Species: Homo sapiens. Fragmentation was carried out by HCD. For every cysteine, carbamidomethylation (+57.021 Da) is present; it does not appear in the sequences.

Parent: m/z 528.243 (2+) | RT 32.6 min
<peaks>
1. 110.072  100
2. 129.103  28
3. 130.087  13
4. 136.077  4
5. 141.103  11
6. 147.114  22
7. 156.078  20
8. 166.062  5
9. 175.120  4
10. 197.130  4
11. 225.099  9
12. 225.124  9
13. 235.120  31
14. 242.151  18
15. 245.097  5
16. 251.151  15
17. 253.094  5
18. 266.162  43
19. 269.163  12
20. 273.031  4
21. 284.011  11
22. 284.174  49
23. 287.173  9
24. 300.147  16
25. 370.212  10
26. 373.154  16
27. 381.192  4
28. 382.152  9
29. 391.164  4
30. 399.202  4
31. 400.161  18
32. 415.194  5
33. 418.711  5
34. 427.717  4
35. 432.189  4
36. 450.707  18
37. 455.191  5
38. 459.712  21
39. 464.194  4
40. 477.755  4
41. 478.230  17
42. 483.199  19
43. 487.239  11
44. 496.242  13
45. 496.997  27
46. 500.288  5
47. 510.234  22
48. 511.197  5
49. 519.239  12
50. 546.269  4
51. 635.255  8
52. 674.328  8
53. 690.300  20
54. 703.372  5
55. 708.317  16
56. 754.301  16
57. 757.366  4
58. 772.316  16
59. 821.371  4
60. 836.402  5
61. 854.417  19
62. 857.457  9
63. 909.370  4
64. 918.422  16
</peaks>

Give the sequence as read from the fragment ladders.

Neutral mass 1054.471 Da (precursor m/z 528.243, 2+).

In the y series, reading runs from the C-terminus and begins at water plus a proton (19.018):
y1 147.114: +128.096 = K
y2 284.174: +137.060 = H
y3 399.202: +115.028 = D
y4 546.269: +147.067 = F
y5 674.328: +128.059 = Q
y6 821.371: +147.043 = M(+15.99)
y7 918.422: +97.051 = P
The gap from the last y ion to the whole peptide (MH+) is 137.06, which corresponds to H

Beginning at a proton (1.007), read the b ions from the N-terminus:
b2 235.120: +234.113 = a gap (could be A + Y, or F + S, or H + P, in either order)
b3 382.152: +147.032 = M(+15.99)
b? 772.316: +390.164 = an open gap
b? 909.370: +137.054 = H
Last b ion to whole peptide (MH+, less water): 128.10 = K

The spectrum is assigned to HPM(+15.99)QFDHK, calculated mass 1054.465 Da.

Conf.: confident
Annotation: y1 +K at 147.114 | y2 +H at 284.174 | y3 +D at 399.202 | y4 +F at 546.269 | y5 +Q at 674.328 | y6 +M(+15.99) at 821.371 | y7 +P at 918.422 | y7^2+ at 459.712 | b2 +HP at 235.120 | b3 +M(+15.99) at 382.152 | b6 +QFD at 772.316 | b7 +H at 909.370 | b7^2+ at 455.191 | y1-H2O at 129.103 | y1-NH3 at 130.087 | y2-H2O at 266.162 | y3-H2O at 381.192 | y6-CH4SO at 757.366 | y7-CH4SO at 854.417 | y7-CH4SO^2+ at 427.717 | y7-H2O^2+ at 450.707 | b6-CH4SO at 708.317 | b6-H2O at 754.301 | parent-CH4SO^2+ at 496.242 | parent-H2O^2+ at 519.239 | DH-CO internal at 225.099 | PM(+15.99) internal at 245.097 | DH internal at 253.094 | PM(+15.99)Q internal at 373.154 | QFD internal at 391.164 | FDH internal at 400.161 | PM(+15.99)QFD internal at 635.255 | immonium H at 110.072